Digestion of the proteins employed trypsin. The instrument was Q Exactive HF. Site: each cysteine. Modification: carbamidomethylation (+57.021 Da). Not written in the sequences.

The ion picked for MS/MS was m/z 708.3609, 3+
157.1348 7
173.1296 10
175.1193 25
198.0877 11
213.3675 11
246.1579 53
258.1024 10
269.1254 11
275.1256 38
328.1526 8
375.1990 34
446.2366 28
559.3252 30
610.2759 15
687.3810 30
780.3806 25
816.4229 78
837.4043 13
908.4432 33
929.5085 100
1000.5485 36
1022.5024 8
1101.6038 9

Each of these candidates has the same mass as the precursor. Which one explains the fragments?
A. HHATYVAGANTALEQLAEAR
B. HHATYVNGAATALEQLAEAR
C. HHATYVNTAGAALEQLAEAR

The peptide is HHATYVAGANTALEQLAEAR (A).

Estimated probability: 0.99
Annotated peaks: 929.5085 is y8; 816.4229 is y7; 246.1579 is y2; 275.1256 is b2; 1000.5485 is y9; 375.1990 is y3; 908.4432 is b9; 559.3252 is y5; 687.3810 is y6; 446.2366 is y4; 780.3806 is b7; 175.1193 is y1; 610.2759 is b5; 837.4043 is b8; 1101.6038 is y10; 328.1526 is b3-H2O